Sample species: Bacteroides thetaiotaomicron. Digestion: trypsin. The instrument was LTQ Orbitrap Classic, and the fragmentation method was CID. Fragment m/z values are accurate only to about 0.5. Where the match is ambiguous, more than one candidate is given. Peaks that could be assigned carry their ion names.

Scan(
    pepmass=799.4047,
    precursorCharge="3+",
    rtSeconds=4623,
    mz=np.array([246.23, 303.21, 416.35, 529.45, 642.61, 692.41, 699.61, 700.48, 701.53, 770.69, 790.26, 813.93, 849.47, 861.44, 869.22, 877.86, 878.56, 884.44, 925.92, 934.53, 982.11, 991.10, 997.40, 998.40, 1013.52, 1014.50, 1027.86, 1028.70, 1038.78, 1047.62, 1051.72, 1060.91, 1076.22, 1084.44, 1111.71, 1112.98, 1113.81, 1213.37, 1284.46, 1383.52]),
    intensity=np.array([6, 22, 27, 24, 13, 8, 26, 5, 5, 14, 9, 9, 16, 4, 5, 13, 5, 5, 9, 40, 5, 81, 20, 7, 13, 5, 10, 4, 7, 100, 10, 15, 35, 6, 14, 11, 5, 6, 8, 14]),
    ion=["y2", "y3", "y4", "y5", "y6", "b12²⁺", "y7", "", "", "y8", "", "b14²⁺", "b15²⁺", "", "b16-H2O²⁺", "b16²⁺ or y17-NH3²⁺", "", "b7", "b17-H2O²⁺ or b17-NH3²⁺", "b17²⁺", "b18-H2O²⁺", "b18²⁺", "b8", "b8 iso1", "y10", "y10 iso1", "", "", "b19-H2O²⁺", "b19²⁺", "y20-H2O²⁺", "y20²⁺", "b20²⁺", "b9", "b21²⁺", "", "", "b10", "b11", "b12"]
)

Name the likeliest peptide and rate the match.
1) YIFSDEEISEAVNEAGLIIGAR [99%]